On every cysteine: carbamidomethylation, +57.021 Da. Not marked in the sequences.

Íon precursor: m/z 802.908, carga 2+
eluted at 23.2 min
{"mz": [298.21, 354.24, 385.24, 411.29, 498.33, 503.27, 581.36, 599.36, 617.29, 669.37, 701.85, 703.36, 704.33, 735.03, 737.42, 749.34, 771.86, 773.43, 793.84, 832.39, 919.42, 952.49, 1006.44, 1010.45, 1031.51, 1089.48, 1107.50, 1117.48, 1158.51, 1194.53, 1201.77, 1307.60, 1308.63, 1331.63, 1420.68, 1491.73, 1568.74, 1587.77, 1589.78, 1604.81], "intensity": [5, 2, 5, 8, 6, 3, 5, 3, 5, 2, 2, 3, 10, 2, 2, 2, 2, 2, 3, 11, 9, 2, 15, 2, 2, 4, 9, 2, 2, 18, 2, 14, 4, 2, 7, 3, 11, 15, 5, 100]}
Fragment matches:
1604.81: p
1194.53: y(12)
1006.44: y(10)
1307.60: y(13)
832.39: y(8)
704.33: y(7)
1107.50: y(11)
919.42: y(9)
411.29: b(4)
1420.68: y(14)
498.33: b(5)
581.36: b(6)-H2O
617.29: y(6)
385.24: internal ALLS
298.21: b(3)
1089.48: y(11)-H2O
1491.73: y(15)
773.43: b(8)
701.85: y(14)-H2O++
1331.63: b(14)
Candidate sequences: {"LALLSTSSQSGGNDVR": 0.99}
Modifications: none
Molecular formula: C65H113N21O26
Theoretical neutral mass: 1603.8166 Da
Bonds covered: 11 of 15
Source protein: Class E vacuolar protein-sorting machinery protein HSE1 (PDIGIT_LOCUS4748, A0A9W4XNL9)
Residues: 301-316
Neutral mass: 1603.801 Da
Peptide ends: one end was not made by the enzyme

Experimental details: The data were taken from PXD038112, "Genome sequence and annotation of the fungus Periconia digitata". The sample was sourced from Periconia digitata. Experimental condition: strain: Y3 (CNCM I-4278); material: mycelium. Proteolytic enzyme: trypsin. Spectrometer: timsTOF Pro.